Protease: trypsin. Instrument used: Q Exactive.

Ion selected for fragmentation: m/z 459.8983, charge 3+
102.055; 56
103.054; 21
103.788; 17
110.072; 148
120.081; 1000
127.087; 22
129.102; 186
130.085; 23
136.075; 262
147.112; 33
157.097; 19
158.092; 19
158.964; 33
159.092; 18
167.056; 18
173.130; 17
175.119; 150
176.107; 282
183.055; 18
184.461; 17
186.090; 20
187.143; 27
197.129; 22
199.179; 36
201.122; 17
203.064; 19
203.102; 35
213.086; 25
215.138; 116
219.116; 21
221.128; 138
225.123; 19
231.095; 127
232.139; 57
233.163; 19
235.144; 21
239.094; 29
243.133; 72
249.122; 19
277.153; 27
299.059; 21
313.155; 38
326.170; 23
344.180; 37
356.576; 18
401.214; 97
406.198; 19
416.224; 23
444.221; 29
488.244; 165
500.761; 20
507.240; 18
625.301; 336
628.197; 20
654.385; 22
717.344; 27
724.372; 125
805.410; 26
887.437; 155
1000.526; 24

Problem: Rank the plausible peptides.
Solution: FTEIYVHSPER (prob. 99%)

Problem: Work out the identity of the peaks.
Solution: 102.055 imm(E); 110.072 imm(H); 120.081 imm(F); 136.075 imm(Y); 158.092 y1-NH3; 175.119 y1; 203.102 int. TE-CO; 213.086 int. TE-H2O; 215.138 int. EI-CO; 221.128 a2; 225.123 int. EI-H2O; 231.095 int. TE; 243.133 int. EI; 249.122 b2; 277.153 int. IY; 313.155 y5²⁺; 326.170 int. TEI-H2O; 344.180 int. TEI; 401.214 y3; 406.198 int. EIY; 444.221 y7²⁺; 488.244 y4; 500.761 y8²⁺; 507.240 int. TEIY; 625.301 y5; 724.372 y6; 887.437 y7; 1000.526 y8

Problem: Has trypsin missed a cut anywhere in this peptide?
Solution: No site was missed.

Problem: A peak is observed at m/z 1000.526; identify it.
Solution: At m/z 1000.526 the ion is y8, which denotes the last 8 residues (IYVHSPER), charge 1+.

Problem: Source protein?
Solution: Midasin (MDN1, Q12019), residues 896 to 906.